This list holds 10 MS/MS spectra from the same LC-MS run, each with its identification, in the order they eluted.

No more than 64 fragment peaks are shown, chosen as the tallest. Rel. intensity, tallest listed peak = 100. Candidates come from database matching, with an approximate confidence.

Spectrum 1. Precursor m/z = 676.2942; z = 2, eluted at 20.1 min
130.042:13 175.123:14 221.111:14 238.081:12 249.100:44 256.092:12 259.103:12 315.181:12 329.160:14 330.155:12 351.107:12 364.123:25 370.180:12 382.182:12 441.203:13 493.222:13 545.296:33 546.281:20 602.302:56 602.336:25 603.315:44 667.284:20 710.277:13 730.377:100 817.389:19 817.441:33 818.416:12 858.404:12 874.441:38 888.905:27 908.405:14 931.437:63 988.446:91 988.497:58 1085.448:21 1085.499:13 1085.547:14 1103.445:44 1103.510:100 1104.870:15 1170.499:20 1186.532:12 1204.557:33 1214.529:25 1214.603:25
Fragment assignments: 175.123 (y1), 545.296 (y4), 602.302 (y5), 730.377 (y7), 817.389 (y8), 874.441 (y9), 931.437 (y10), 988.446 (y11), 1103.510 (y12), 1204.557 (y13), 249.100 (b2), 364.123 (b3), 1085.499 (y12-H2O), 1186.532 (y13-H2O), 667.284 (precursor-H2O++), 603.315 (y5 M+1)
Proposed peptide: M(+15.99)TDGGGSGAGPSWR (99%)
Precursor error: +8.6 ppm
Share of listed intensity explained: 56%
Residues whose order the peaks leave open: G8-A9, P11-W13

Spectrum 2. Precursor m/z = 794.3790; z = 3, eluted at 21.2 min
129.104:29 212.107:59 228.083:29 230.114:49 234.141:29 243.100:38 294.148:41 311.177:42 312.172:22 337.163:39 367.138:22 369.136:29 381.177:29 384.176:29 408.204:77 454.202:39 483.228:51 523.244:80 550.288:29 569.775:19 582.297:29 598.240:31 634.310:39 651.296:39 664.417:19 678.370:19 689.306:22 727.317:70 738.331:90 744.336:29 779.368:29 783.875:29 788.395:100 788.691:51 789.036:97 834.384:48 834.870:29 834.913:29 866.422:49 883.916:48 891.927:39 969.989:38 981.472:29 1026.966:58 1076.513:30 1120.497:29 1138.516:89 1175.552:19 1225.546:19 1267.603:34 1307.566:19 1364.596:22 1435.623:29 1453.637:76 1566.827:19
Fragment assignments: 234.141 (y2), 408.204 (y4), 523.244 (y5), 651.296 (y6), 738.331 (y7), 866.422 (y8), 1138.516 (y11), 569.775 (y11++), 1267.603 (y12), 634.310 (y12++), 1453.637 (y14), 727.317 (y14++), 783.875 (y15++), 834.384 (y16++), 883.916 (y17++), 1026.966 (y20++), 1076.513 (y21++), 230.114 (b2), 129.104 (y1-H2O), 1120.497 (y11-H2O), 1364.596 (y13-H2O), 1435.623 (y14-H2O), 212.107 (b2-H2O), 311.177 (b3-H2O), 483.228 (b5-NH3), 598.240 (b6-NH3), 981.472 (b10-H2O), 1225.546 (b12-H2O), 788.395 (precursor-H2O+++), 788.691 (precursor-NH3+++), 789.036 (precursor-NH3+++ M+1)
Proposed peptide: QTVNGDVTIADEGSQKSQDSSSK (99%)
Precursor error: +6.8 ppm
Share of listed intensity explained: 69%
Residues whose order the peaks leave open: Q1-T2, N4-D6, A10-D11, G13-Q15, S22-K23

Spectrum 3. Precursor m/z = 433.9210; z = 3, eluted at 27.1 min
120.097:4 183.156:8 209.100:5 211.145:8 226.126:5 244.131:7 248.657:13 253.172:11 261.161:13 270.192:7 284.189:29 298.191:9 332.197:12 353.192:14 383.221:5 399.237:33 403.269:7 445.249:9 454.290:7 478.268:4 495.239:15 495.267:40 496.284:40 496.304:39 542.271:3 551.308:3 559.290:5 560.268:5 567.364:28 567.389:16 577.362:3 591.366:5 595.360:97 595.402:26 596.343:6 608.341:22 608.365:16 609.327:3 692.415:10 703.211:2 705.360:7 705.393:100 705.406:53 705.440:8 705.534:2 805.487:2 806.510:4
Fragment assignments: 261.161 (y2), 332.197 (y3), 495.267 (y4), 608.341 (y5), 705.393 (y6), 353.192 (y6++), 270.192 (b2), 399.237 (b3), 496.284 (b4), 248.657 (b4++), 595.360 (b5), 298.191 (b5++), 692.415 (b6), 805.487 (b7), 244.131 (y2-NH3), 253.172 (b2-NH3), 478.268 (b4-H2O), 577.362 (b5-H2O), 567.364 (a5), 211.145 (internal PL), 445.249 (internal PLYA), 559.290 (internal PLYAN)
Proposed peptide: IREPVPLYANK (99%)
Precursor error: +5.0 ppm
Share of listed intensity explained: 63%
Residues whose order the peaks leave open: I1-R2, N10-K11

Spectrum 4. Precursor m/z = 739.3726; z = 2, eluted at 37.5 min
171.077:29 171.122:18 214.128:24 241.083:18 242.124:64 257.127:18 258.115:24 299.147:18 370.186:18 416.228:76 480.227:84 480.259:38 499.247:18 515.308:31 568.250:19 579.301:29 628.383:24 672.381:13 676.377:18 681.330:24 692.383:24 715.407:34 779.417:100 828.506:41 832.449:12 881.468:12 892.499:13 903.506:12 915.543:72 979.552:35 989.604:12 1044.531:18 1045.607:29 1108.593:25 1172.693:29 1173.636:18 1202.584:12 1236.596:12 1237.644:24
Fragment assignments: 480.227 (y4), 579.301 (y5), 692.383 (y6), 779.417 (y7), 892.499 (y8), 979.552 (y9), 1108.593 (y10), 1236.596 (y11), 171.077 (b2), 242.124 (b3), 370.186 (b4), 416.228 (y4-CH4SO), 628.383 (y6-CH4SO), 715.407 (y7-CH4SO), 828.506 (y8-CH4SO), 915.543 (y9-CH4SO), 568.250 (b6-H2O), 681.330 (b7-H2O), 881.468 (b9-H2O), 214.128 (a3), 257.127 (internal GAQ)
Proposed peptide: (+42.01)-AGAQESLSLVGTM(+15.99)R (99%)
Precursor error: +4.3 ppm
Share of listed intensity explained: 68%
Residues whose order the peaks leave open: A1-G2, G11-R14

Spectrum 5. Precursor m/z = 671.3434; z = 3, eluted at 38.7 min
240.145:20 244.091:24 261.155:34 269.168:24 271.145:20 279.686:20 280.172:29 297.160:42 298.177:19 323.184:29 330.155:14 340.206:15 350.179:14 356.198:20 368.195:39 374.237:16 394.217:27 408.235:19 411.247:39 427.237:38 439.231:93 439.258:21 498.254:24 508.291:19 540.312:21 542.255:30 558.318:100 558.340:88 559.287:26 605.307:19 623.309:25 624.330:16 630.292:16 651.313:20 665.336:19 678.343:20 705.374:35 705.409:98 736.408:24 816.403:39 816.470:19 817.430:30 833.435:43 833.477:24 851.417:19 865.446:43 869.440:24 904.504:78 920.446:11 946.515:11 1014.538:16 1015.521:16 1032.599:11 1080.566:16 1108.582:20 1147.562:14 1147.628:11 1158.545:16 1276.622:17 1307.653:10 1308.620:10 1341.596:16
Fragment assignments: 261.155 (y3), 374.237 (y4), 558.318 (y6), 705.409 (y7), 833.435 (y8), 904.504 (y9), 1147.562 (y11), 1276.622 (y12), 297.160 (b4), 368.195 (b5), 439.231 (b6), 623.309 (b8), 736.408 (b9), 865.446 (b10), 1307.653 (b14), 540.312 (y6-H2O), 271.145 (y6-NH3++), 816.403 (y8-NH3), 408.235 (y8-H2O++), 1014.538 (y10-H2O), 1015.521 (y10-NH3), 630.292 (y12-NH3++), 920.446 (y19-H2O++), 350.179 (b5-H2O), 605.307 (b8-H2O), 665.336 (precursor-H2O+++), 244.091 (internal DQ), 280.172 (internal PSI-H2O), 298.177 (internal PSI), 542.255 (internal PSIED)
Proposed peptide: GPAAAAPSIEDQAQFPSLGGK (99%)
Precursor error: +3.6 ppm
Share of listed intensity explained: 57%
Residues whose order the peaks leave open: G1-A4, P7-S8, D11-Q12, P16-S17, G19-K21

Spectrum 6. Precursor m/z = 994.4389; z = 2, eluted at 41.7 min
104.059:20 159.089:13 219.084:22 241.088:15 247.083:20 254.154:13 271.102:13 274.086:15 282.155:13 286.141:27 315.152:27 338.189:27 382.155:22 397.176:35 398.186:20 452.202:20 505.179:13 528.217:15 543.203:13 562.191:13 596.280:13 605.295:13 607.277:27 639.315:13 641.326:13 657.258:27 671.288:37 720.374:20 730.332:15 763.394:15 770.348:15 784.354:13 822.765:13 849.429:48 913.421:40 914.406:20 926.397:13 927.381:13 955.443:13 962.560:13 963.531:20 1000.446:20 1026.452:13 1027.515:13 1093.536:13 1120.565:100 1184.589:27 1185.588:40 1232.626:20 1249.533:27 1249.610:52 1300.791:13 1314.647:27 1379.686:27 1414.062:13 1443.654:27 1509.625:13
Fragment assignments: 338.189 (y2), 671.288 (y5), 784.354 (y6), 913.421 (y7), 1026.452 (y8), 1184.589 (y10), 596.280 (y4-H2O), 720.374 (y6-CH4SO), 849.429 (y7-CH4SO), 1120.565 (y10-CH4SO), 1249.610 (y11-CH4SO), 282.155 (b3-H2O), 397.176 (b4-H2O), 528.217 (b5-H2O), 657.258 (b6-H2O), 398.186 (b4-H2O M+1)
Proposed peptide: EGIDMEEGTLEIGM(+15.99)EYR (90%)
Precursor error: +4.1 ppm
Share of listed intensity explained: 40%
Residues whose order the peaks leave open: E1-E7, G8-T9, G13-E15, Y16-R17

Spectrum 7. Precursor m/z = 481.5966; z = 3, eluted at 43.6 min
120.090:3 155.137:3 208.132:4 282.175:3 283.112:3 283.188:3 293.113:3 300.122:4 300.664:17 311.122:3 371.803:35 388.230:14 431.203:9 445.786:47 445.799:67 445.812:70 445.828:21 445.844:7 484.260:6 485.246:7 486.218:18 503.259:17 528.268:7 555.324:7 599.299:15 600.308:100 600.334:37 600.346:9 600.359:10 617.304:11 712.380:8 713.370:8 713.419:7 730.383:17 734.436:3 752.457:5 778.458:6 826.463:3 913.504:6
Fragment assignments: 388.230 (y3), 503.259 (y4), 600.308 (y5), 300.664 (y5++), 713.370 (y6), 826.463 (y7), 913.504 (y8), 617.304 (b6), 730.383 (b7), 485.246 (y4-H2O), 486.218 (y4-NH3), 599.299 (b6-H2O), 712.380 (b7-H2O)
Proposed peptide: VMADISLLPDNVR (99%)
Precursor error: +5.6 ppm
Share of listed intensity explained: 39%
Residues whose order the peaks leave open: V1-I5, N11-R13

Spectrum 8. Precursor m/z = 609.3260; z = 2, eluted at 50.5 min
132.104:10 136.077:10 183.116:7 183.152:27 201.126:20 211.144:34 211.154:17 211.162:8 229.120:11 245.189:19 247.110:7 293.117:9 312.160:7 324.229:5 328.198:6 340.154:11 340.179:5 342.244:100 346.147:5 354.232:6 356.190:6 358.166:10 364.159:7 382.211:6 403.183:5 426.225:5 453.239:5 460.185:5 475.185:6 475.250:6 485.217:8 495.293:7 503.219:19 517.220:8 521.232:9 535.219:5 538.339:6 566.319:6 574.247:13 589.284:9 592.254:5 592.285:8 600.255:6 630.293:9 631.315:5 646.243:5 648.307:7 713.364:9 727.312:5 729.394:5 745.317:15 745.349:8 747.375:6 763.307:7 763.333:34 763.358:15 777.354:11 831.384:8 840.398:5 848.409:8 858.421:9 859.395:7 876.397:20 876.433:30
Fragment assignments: 132.104 (y1), 245.189 (y2), 342.244 (y3), 229.120 (b2), 358.166 (b3), 521.232 (b4), 763.333 (b8), 876.433 (b9), 324.229 (y3-H2O), 340.154 (b3-H2O), 503.219 (b4-H2O), 745.317 (b8-H2O), 858.421 (b9-H2O), 201.126 (a2), 183.152 (internal LP-CO), 211.144 (internal LP), 293.117 (internal EY), 346.147 (internal EYA-H2O), 364.159 (internal EYA), 136.077 (imm(Y))
Proposed peptide: EVEYAGGGLPLI (99%)
Precursor error: +2.9 ppm
Share of listed intensity explained: 54%
Residues whose order the peaks leave open: E1-V2, A5-G8

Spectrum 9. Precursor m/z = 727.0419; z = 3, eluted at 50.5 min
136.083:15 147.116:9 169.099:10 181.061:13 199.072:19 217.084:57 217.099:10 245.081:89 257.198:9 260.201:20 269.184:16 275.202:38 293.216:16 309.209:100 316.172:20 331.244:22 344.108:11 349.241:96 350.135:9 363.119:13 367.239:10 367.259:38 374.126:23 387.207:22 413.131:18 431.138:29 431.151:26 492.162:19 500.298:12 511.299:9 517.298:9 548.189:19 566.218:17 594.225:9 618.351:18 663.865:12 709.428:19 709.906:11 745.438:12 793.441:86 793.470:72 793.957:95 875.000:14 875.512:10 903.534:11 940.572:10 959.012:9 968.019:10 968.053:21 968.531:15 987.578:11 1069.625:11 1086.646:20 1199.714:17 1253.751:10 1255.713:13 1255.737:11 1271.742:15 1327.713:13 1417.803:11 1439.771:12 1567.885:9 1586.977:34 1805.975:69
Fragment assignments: 147.116 (y1), 260.201 (y2), 331.244 (y3), 517.298 (y5), 618.351 (y6), 987.578 (y9), 1086.646 (y10), 1199.714 (y11), 1417.803 (y13), 709.428 (y13++), 793.470 (y15++), 875.000 (y16++), 1805.975 (y17), 903.534 (y17++), 968.019 (y18++), 245.081 (b2), 374.126 (b3), 431.138 (b4), 594.225 (b5), 500.298 (y5-NH3), 1069.625 (y10-NH3), 1253.751 (y12-NH3), 1567.885 (y15-H2O), 959.012 (y18-H2O++), 413.131 (b4-H2O), 217.084 (a2), 566.218 (a5), 316.172 (internal PAF), 350.135 (internal EGY), 387.207 (internal PAFA), 875.512 (y16++ M+1), 968.531 (y18++ M+1)
Proposed peptide: DEEGYPAFALVNRVTGEAIK (99%)
Precursor error: +3.7 ppm
Share of listed intensity explained: 46%
Residues whose order the peaks leave open: D1-E2, P6-A7, F8-A9, N12-V14, G16-E17

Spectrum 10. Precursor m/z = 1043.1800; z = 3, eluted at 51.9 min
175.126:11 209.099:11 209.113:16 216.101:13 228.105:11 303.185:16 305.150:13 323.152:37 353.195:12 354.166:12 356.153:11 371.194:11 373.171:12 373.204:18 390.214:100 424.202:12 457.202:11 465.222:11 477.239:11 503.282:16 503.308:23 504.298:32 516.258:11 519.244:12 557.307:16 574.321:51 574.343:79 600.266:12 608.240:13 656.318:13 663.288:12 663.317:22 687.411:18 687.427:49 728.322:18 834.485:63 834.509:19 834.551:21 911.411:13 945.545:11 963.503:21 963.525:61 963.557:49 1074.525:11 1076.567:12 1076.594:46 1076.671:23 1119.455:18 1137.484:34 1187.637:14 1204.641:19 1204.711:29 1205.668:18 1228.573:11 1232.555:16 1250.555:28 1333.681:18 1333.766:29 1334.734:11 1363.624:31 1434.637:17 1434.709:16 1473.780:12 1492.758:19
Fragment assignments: 303.185 (y2), 390.214 (y3), 503.282 (y4), 574.321 (y5), 687.411 (y6), 834.485 (y7), 963.525 (y8), 1076.594 (y9), 1204.641 (y10), 1333.681 (y11), 209.099 (b2), 323.152 (b3), 477.239 (b5), 663.288 (b6), 1137.484 (b11), 1250.555 (b12), 1363.624 (b13), 1434.709 (b14), 373.171 (y3-NH3), 557.307 (y5-NH3), 945.545 (y8-H2O), 1187.637 (y10-NH3), 1473.780 (y13-H2O), 1119.455 (b11-H2O), 1232.555 (b12-H2O), 1074.525 (b21-NH3++), 216.101 (internal TN), 371.194 (internal EQL)
Proposed peptide: AHNPGWTNGDSILADSGTEQLEFIALSQR (99%)
Precursor error: +5.6 ppm
Share of listed intensity explained: 50%
Residues whose order the peaks leave open: A1-H2, P4-G5, T7-S11, D15-T18, Q28-R29

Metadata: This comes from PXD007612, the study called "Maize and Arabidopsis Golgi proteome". Species in the dataset: Arabidopsis thaliana and Zea mays. The study compares the proteomes of ER and Golgi membranes isolated by flotation centrifugation from etiolated maize coleoptiles and young Arabidopsis leaves, focusing on cell wall synthesis enzymes. Maize Golgi membranes were further separated by free-flow electrophoresis into fractions to examine how the proteins are distributed across them. Peptides were generated by digestion with trypsin. Spectra from TripleTOF 5600.